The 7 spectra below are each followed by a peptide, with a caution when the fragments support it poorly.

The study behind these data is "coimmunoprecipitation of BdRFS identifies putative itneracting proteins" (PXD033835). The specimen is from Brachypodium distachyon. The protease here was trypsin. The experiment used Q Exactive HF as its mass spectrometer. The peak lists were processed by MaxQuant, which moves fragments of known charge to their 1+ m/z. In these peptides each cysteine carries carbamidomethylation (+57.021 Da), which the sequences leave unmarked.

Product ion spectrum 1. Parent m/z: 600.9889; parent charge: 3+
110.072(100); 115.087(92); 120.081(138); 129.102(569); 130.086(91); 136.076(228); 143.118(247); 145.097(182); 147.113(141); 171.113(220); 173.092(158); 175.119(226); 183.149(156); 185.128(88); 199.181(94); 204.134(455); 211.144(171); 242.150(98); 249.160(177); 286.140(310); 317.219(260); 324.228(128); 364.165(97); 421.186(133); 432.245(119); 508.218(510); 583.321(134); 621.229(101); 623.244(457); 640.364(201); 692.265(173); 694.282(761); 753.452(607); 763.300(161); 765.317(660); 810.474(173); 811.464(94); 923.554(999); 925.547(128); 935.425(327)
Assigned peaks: b9 = 923.554, y7 = 694.282, y8 = 765.317, b7 = 753.452, y1-H2O = 129.102, y5 = 508.218, y6 = 623.244, y2 = 204.134, y10 = 935.425, int. IG-CO = 143.118, int. IG = 171.113, b6 = 640.364, a2 = 145.097, int. PI = 211.144, b2 = 173.092, int. PI-CO = 183.149, y1 = 147.113, y4 = 421.186, int. PII = 324.228, int. GLA = 242.150, y3 = 364.165, y1-NH3 = 130.086, int. LA = 185.128
Candidate sequences:
1. TAEKPIIIGLAADSGCGK | 0.99
Bond coverage: 13 of 17
Order not fixed by the main ion series: T1-A2, E3-I6

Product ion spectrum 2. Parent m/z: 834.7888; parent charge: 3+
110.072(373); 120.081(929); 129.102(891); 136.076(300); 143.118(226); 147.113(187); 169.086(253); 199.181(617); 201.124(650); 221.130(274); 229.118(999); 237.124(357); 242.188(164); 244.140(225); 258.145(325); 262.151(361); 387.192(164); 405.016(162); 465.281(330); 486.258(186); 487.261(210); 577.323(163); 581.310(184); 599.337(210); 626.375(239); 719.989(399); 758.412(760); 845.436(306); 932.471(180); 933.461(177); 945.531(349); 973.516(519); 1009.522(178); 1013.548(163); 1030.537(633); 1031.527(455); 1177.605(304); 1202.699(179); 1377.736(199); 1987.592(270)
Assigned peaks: b2 = 229.118, F immonium = 120.081, y1-H2O = 129.102, a2 = 201.124, y10 = 1030.537, y9 = 973.516, int. TGV = 258.145, y11 = 1177.605, b6 = 599.337, y9++ = 487.261, y13 = 1377.736, y1 = 147.113, b5 = 486.258, b4 = 387.192, y5 = 577.323
Candidate sequences:
1. VETGVIKPGMIVTFGPT(+27.99)GLTTEVK | 0.35

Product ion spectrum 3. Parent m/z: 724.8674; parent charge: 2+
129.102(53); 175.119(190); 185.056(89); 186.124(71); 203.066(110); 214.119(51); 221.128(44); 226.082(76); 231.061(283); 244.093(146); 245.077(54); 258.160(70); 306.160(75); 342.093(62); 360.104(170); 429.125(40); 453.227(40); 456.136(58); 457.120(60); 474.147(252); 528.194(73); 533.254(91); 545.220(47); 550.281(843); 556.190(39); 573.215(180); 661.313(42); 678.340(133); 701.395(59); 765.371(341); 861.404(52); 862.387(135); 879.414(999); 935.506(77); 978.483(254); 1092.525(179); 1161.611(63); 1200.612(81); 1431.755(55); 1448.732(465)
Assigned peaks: prec = 1448.732, y1 = 175.119, y11 = 1200.612, y8 = 935.506, y6 = 701.395, a2 = 221.128
Candidate sequences:
1. TFQ(-17.03)GPPHGIQVER | 0.35

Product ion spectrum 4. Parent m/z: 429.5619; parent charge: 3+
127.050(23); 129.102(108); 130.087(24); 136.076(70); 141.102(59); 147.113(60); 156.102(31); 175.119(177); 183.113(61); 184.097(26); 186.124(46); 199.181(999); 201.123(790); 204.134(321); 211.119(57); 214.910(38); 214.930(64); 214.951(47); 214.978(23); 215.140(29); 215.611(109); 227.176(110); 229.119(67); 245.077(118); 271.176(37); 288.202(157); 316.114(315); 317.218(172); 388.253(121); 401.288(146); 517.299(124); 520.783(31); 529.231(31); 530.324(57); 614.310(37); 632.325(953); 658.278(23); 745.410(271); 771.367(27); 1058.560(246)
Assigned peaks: a2 = 201.123, y9 = 1058.560, y1 = 175.119, y2 = 288.202, y3 = 401.288, b2 = 229.119, y4 = 530.324, y2-NH3 = 271.176, y9-H2O++ = 520.783
Candidate sequences:
1. DLAREGN(+0.98)EIIR | 0.90
Bond coverage: 5 of 10
Order not fixed by the main ion series: D1-L2, A3-N7

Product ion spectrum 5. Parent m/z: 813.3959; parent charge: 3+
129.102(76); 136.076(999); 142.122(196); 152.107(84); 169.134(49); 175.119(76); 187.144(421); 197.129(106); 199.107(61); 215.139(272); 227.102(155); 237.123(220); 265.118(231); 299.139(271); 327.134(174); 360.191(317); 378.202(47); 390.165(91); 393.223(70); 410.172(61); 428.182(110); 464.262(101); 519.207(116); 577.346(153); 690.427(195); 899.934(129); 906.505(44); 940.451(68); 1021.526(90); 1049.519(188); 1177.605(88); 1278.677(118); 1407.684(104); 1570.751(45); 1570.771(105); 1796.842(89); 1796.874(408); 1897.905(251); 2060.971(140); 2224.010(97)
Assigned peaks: Y immonium = 136.076, a2 = 187.144, y15 = 1796.874, b3-H2O = 360.191, b2 = 215.139, int. YY-CO = 299.139, y16 = 1897.905, int. TY = 265.118, int. TY-CO = 237.123, y6 = 690.427, int. YY = 327.134, int. PE = 227.102, y5 = 577.346, y17 = 2060.971, y11 = 1278.677, int. PEYE = 519.207, int. TYY = 428.182, b2-H2O = 197.129, y13 = 1570.771, y4 = 464.262, y18 = 2224.010, int. PEY = 390.165, y9 = 1021.526, y1 = 175.119, y3 = 393.223, y16-H2O++ = 940.451, int. TYY-H2O = 410.172, int. TP = 199.107, b3 = 378.202, y8 = 906.505
Candidate sequences:
1. LTYYTPEYET(+27.99)KDTDILAAFR | 0.60
2. LTYYTPEYETKDT(+27.99)DILAAFR | 0.15
3. LTYYTPEYETK(+27.99)DTDILAAFR | 0.05
Same sequence; the site is what is uncertain.

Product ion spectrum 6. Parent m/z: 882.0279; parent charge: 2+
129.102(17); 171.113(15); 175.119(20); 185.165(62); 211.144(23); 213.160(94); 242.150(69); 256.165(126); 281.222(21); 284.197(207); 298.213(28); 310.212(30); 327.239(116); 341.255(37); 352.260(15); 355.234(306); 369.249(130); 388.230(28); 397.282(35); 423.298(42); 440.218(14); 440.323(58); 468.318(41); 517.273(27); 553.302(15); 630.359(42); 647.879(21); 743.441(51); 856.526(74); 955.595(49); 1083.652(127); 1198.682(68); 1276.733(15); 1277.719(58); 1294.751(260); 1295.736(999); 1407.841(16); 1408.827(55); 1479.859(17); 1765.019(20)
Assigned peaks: y12 = 1295.736, b4 = 355.234, b3 = 284.197, y10 = 1083.652, int. AAL = 256.165, a4 = 327.239, b2 = 213.160, y7 = 856.526, int. VAA = 242.150, y11 = 1198.682, a2 = 185.165, y12-H2O = 1277.719, a5 = 440.323, y13 = 1408.827, y6 = 743.441, y8 = 955.595, y5 = 630.359, b5 = 468.318, int. AVLL = 397.282, y3 = 388.230, y4 = 517.273, int. LP = 211.144, y1 = 175.119, y14 = 1479.859, int. VA = 171.113, int. PN(+0.98)GAVL = 553.302
Candidate sequences:
1. LVAALPN(+0.98)GAVLLLENVR | 0.99
Bond coverage: 13 of 16
Order not fixed by the main ion series: L1-V2, G8-A9, N15-V16

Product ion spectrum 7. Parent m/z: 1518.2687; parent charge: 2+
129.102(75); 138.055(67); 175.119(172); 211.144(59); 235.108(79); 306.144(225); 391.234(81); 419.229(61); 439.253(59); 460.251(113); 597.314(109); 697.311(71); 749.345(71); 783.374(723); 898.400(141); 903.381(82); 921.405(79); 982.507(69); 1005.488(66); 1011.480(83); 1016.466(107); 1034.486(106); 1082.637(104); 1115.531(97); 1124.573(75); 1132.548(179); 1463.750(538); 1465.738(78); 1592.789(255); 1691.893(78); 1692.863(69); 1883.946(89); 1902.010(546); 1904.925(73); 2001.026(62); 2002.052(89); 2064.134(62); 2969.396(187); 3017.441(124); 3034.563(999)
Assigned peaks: y7 = 783.374, y17 = 1902.010, y13 = 1463.750, y14 = 1592.789, b3 = 306.144, y1 = 175.119, y8 = 898.400, y4 = 460.251, y5 = 597.314, b10-H2O = 1016.466, b10 = 1034.486, b11-H2O = 1115.531, y9 = 1011.480, b9-H2O = 903.381, a4 = 391.234, b2 = 235.108, b9 = 921.405, y10 = 1124.573, b7 = 749.345, b4 = 419.229, int. PI = 211.144, int. PIVE = 439.253
Candidate sequences:
1. YAAISQDN(+0.98)GLVPIVEPEILLDGEHGIDR picked at isotope +1 | 0.90
Bond coverage: 16 of 27
Order not fixed by the main ion series: Y1-A2, S5-D7, N8-G9, P12-V14, P16-I18, G22-E23, G25-D27